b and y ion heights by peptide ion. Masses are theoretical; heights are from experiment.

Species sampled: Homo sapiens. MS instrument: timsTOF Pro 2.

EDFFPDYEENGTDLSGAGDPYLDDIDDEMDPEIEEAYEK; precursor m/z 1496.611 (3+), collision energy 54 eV
1887.755, 999 b17
1215.015, 980 y20^2
392.145, 922 b3
1028.415, 711 y17^2
1107.521, 615 y9
768.341, 403 y6
1222.547, 384 y10
1597.657, 384 y13
1825.768, 230 y15

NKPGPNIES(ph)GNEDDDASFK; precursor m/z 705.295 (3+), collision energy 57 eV
608.315, 999 b6
567.277, 981 y5
452.250, 950 y4
381.213, 865 y3
797.331, 719 y7
926.374, 719 y8
682.304, 646 y6
341.656, 597 y6^2
243.145, 493 b2
294.181, 493 y2
1040.417, 469 y9
859.333, 414 y15^2
1188.505, 402 b11
721.399, 396 b7
1074.462, 384 b10
850.442, 353 b8
774.304, 335 b14^2
494.272, 317 b5
1264.437, 280 y11
549.223, 213 y10^2
887.844, 207 y16^2
1317.547, 189 b12
1547.601, 189 b14
397.219, 177 b4
1097.438, 128 y10
936.370, 61 y17^2
1017.440, 55 b9

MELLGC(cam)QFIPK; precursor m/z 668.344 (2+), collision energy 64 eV
244.166, 999 y2
374.174, 680 b3
261.090, 401 b2
357.250, 382 y3
632.377, 348 y5
849.429, 328 y7
504.318, 289 y4
792.407, 269 y6
487.258, 235 b4
962.513, 225 y8
1075.597, 220 y9

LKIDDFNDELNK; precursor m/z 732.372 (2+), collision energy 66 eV
374.240, 999 y3
355.270, 891 b3
242.186, 774 b2
470.297, 764 b4
503.282, 764 y4
261.156, 725 y2
1109.475, 685 y9
732.352, 578 y6
732.393, 441 b6
1222.559, 441 y10
879.421, 362 y7
961.463, 215 b8
994.448, 206 y8
618.309, 176 y5

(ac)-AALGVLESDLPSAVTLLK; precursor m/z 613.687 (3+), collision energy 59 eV
454.266, 999 b5
474.329, 951 y4
414.763, 868 y8^2
355.198, 642 b4
731.466, 571 y7
185.092, 416 b2
828.519, 416 y8

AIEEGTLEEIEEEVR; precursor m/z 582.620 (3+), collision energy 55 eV
661.315, 999 y5
175.119, 651 y1
903.442, 604 y7
1032.484, 581 y8
403.230, 565 y3
774.399, 511 y6
601.283, 441 b6
314.171, 434 b3
532.273, 426 y4
443.214, 418 b4
274.187, 403 y2
331.161, 380 y5^2
1303.638, 356 y11
573.288, 333 y9^2
652.322, 318 y11^2
843.409, 209 b8
1145.568, 170 y9
972.452, 147 b9
500.235, 116 b5

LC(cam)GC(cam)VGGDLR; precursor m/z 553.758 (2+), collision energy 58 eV
288.203, 999 y2
833.393, 779 y8
517.273, 736 y5
403.230, 702 y3
616.341, 670 y6
993.424, 209 y9

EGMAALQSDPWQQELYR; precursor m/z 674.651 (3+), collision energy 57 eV
1119.558, 999 y8
836.426, 939 y6
451.266, 807 y3
338.182, 494 y2
460.186, 422 b5
560.283, 407 y8^2
708.367, 392 y5
1022.505, 366 y7
580.309, 350 y4
788.361, 317 b8
175.119, 313 y1
389.149, 309 b4
1321.617, 260 y10
511.756, 249 y7^2
318.112, 219 b3
187.071, 207 b2
1234.585, 192 y9
661.312, 173 y10^2
701.329, 151 b7
817.402, 151 y13^2
1186.520, 143 b11
1442.637, 136 b13
1562.760, 121 y12
573.270, 87 b6
903.388, 72 b9